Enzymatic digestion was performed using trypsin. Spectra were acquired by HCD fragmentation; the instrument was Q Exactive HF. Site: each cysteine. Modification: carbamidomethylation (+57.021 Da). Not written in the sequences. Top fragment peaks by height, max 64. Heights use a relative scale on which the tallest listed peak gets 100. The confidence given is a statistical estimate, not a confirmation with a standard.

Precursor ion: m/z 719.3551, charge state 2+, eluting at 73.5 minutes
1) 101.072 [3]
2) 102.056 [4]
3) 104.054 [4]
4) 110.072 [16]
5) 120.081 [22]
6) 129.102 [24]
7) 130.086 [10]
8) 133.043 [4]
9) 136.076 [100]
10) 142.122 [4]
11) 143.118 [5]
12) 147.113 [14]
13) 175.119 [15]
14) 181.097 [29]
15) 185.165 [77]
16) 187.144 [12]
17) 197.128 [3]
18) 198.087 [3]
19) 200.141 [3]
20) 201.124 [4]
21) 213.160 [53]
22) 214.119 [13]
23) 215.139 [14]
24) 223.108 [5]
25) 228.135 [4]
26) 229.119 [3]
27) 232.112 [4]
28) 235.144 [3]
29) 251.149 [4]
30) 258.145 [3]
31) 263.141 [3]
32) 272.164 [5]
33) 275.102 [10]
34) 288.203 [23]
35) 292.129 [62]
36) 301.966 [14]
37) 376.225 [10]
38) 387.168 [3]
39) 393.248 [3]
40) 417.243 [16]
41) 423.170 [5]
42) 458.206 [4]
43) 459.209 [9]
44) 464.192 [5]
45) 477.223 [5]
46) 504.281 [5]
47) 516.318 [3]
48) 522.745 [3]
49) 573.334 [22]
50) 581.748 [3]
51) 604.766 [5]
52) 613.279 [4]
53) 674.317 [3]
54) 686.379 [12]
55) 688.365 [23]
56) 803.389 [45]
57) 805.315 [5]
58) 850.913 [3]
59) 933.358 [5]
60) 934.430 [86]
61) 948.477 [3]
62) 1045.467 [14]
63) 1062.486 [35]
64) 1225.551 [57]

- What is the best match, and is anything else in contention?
  LVYQMDDGVELR (0.99)

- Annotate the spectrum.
  - 101.072: Imm-Q
- 102.056: Imm-E
- 104.054: Imm-M
- 136.076: Imm-Y
- 175.119: y1
- 185.165: a2
- 201.124: internal VE-CO
- 213.160: b2
- 229.119: internal VE
- 235.144: internal VY-CO
- 263.141: internal VY
- 288.203: y2
- 292.129: internal YQ
- 376.225: b3
- 417.243: y3
- 423.170: internal YQM
- 459.209: y8-NH3^2+
- 504.281: b4
- 516.318: y4
- 522.745: y9-H2O^2+
- 573.334: y5
- 604.766: y10-NH3^2+
- 613.279: y10^2+
- 688.365: y6
- 803.389: y7
- 934.430: y8
- 1045.467: y9-NH3
- 1062.486: y9
- 1225.551: y10

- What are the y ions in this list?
  y1, y2, y3, y4, y5, y6, y7, y8, y9 and y10.

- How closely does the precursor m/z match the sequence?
  Since the calculated m/z is 719.3558, the error works out to -0.9 ppm.

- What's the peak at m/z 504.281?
  The ion at m/z 504.281 is b4, corresponding to the first 4 residues (LVYQ), charge 1+.